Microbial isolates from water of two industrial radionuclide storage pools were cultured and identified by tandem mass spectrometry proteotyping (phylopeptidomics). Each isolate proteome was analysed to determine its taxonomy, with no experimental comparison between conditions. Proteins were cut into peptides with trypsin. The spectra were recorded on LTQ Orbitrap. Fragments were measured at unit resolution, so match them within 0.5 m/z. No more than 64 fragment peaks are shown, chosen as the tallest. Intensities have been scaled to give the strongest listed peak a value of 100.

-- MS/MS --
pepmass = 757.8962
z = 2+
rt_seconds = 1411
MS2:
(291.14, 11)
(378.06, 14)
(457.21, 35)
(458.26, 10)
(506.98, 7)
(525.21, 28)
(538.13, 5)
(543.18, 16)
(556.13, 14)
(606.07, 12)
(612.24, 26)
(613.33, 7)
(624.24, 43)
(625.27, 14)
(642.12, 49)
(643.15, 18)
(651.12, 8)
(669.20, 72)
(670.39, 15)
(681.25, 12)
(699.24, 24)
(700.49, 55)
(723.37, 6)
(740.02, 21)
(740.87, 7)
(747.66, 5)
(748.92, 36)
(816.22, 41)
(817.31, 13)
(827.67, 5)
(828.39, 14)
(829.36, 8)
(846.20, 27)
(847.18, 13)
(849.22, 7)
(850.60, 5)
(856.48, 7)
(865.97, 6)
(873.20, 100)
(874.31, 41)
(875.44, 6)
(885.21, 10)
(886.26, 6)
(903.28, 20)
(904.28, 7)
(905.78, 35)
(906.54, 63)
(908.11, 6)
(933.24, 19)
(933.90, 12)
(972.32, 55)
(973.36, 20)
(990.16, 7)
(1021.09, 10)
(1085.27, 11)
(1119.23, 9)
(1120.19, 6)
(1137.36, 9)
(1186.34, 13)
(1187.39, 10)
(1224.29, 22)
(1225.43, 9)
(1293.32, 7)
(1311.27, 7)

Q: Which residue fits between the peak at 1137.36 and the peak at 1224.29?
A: For a gap of 86.93, the match is serine (S), with residue mass 87.03.

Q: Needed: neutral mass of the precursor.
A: Subtract 1.00728 from the m/z and multiply the result by 2: 1513.778 Da.

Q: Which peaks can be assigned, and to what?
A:
| m/z | ion |
|---|---|
| 291.14 | y3 |
| 378.06 | y4 |
| 506.98 | y5-H2O |
| 525.21 | y5 or b6-H2O |
| 543.18 | b6 |
| 612.24 | y6 |
| 613.33 | y6 iso1 |
| 624.24 | b7-H2O |
| 625.27 | b7-H2O iso1 |
| 642.12 | b7 |
| 643.15 | b7 iso1 |
| 651.12 | y7-H2O |
| 669.20 | y7 |
| 670.39 | y7 iso1 |
| 681.25 | b8-H2O |
| 699.24 | b8 |
| 700.49 | y14^2 |
| 748.92 | parent-H2O^2 |
| 816.22 | y8 |
| 817.31 | y8 iso1 |
| 828.39 | b9-H2O |
| 829.36 | b9-H2O iso1 |
| 846.20 | b9 |
| 847.18 | b9 iso1 |
| 873.20 | y9 |
| 874.31 | y9 iso1 |
| 885.21 | b10-H2O |
| 886.26 | b10-H2O iso1 |
| 903.28 | b10 |
| 904.28 | b10 iso1 |
| 972.32 | y10 |
| 973.36 | y10 iso1 |
| 990.16 | b11 |
| 1085.27 | y11 |
| 1137.36 | b12 |
| 1186.34 | y12 |
| 1187.39 | y12 iso1 |
| 1224.29 | b13 |
| 1225.43 | b13 iso1 |
| 1293.32 | b14-H2O |
| 1311.27 | b14 |

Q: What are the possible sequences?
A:
1. GGTITLVGFGSFSSGK (99%)

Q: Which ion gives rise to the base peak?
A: Identity of m/z 873.20: y9 - the last 9 residues (GFGSFSSGK), charge 1+.